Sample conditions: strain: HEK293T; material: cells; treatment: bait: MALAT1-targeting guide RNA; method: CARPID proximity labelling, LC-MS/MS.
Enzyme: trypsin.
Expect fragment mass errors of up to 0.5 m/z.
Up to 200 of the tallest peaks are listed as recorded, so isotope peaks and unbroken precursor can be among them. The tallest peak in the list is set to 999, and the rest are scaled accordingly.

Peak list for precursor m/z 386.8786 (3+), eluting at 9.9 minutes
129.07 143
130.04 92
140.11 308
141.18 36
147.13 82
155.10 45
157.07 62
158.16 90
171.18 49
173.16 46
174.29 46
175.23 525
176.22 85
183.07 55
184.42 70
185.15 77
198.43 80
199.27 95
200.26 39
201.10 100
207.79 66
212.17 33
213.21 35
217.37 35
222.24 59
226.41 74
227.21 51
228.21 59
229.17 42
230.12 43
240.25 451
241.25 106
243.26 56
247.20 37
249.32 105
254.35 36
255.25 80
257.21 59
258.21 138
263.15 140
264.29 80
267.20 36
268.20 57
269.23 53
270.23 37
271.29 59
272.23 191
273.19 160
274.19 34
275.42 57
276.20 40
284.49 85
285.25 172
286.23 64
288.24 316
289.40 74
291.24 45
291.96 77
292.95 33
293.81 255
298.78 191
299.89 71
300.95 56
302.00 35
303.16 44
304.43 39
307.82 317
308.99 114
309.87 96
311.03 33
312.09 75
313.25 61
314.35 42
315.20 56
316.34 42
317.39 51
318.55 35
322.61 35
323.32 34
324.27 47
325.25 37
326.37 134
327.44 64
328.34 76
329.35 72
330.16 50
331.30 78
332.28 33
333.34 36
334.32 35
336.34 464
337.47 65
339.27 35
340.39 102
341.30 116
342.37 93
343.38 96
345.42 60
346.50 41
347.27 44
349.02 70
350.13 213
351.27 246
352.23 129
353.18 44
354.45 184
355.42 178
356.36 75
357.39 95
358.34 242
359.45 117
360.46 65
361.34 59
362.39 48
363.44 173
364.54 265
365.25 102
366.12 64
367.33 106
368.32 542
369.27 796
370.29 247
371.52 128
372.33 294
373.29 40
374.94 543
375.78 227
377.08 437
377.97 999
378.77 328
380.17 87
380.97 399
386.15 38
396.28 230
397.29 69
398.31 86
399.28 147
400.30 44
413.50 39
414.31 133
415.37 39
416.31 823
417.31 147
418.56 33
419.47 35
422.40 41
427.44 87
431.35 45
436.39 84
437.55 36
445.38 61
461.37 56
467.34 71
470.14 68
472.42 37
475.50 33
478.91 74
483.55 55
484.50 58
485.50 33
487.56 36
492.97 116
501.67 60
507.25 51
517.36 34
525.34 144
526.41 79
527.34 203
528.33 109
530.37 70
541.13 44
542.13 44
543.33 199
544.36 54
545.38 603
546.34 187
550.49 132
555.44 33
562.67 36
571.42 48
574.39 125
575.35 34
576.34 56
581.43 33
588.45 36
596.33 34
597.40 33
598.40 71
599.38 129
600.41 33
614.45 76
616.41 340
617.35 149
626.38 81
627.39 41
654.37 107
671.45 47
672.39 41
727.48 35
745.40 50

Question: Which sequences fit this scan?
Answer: RKEEAEQLR
Reliability: 0.99

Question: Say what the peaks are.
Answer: 175.23: y1, 288.24: y2, 416.31: y3, 545.38: y4, 616.41: y5, 745.40: y6, 285.25: b2, 414.31: b3, 543.33: b4, 272.23: b4++, 307.82: b5++, 372.33: b6++, 436.39: b7++, 158.16: y1-NH3, 398.31: y3-H2O, 399.28: y3-NH3, 396.28: b3-H2O, 492.97: b8++ or y8-H2O++, 380.97: precursor-H2O+++, 400.30: y3-NH3 isotope, 415.37: b3 isotope, 417.31: y3 isotope, 544.36: b4 isotope, 546.34: y4 isotope, 617.35: y5 isotope